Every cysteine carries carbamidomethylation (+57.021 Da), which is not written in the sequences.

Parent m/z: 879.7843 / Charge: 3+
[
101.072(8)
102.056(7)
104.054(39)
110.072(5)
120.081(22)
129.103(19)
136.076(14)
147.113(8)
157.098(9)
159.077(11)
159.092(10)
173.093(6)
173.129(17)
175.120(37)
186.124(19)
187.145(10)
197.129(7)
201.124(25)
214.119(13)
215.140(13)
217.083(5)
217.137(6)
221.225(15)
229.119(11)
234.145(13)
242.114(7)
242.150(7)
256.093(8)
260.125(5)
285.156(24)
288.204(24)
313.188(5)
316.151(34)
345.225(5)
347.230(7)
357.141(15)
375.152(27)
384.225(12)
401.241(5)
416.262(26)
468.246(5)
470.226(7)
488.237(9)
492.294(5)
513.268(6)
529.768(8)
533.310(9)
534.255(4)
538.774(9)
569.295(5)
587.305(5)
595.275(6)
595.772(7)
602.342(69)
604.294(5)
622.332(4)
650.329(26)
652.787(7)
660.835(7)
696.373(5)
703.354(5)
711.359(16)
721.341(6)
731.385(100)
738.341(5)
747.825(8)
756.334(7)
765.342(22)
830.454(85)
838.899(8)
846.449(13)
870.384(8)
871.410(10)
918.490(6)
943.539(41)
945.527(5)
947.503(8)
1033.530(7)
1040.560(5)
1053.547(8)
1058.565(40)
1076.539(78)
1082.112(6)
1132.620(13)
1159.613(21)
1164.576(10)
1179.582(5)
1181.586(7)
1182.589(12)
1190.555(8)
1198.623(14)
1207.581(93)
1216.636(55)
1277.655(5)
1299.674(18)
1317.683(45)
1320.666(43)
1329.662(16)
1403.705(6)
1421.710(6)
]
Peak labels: 101.072 Imm-Q, 102.056 Imm-E, 104.054 Imm-M, 110.072 Imm-H, 129.103 a(1), 157.098 b(1), 159.077 internal TG, 159.092 Imm-W, 173.129 internal VT-CO, 175.120 y(1), 187.145 internal IT-CO, 197.129 internal PV, 201.124 internal VT, 215.140 internal IT, 217.083 internal TD, 229.119 internal VE, 242.114 internal TGT-H2O, 242.150 internal QL, 260.125 internal TGT, 285.156 b(2), 288.204 y(2), 375.152 internal TGTD, 384.225 b(3), 416.262 y(3), 513.268 b(4), 529.768 b(9)-H2O^2, 538.774 b(9)^2, 602.342 y(4), 604.294 b(10)^2, 622.332 a(5), 650.329 b(5), 660.835 b(11)^2, 711.359 b(12)^2, 731.385 y(5), 830.454 y(6), 838.899 b(15)-H2O^2, 846.449 b(7), 943.539 y(7), 947.503 b(8), 1040.560 y(8)-H2O, 1058.565 y(8), 1076.539 b(9), 1159.613 y(9), 1179.582 a(10), 1190.555 b(10)-NH3, 1198.623 y(10)-H2O, 1207.581 b(10), 1216.636 y(10), 1299.674 y(11)-H2O, 1317.683 y(11), 1320.666 b(11), 1403.705 b(12)-H2O, 1421.710 b(12)
Sequence: (carb)-LQVEHPVTEMITGTDLVEWQLR
Match probability: 99%
Alternatives: none
Mods: carbamylation on the N-terminus
Chemical formula: C116H185N31O37S
Monoisotopic mass: 2636.3268 Da
Precursor error: +1.6 ppm
Explained intensity: 74%
Cleavages seen: 20 of 21
Protein: Methylcrotonoyl-CoA carboxylase subunit alpha, mitochondrial (MCCC1, Q96RQ3)
Protein positions: 340-361
Neutral mass: 2636.331 Da
Stretches of unproven order: P6-V7

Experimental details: The specimen is from Homo sapiens. Experimental condition: material: kidney tissue; method: LC-MS/MS, Q Exactive HF. Digestion enzyme: trypsin. Precursors were fragmented using HCD.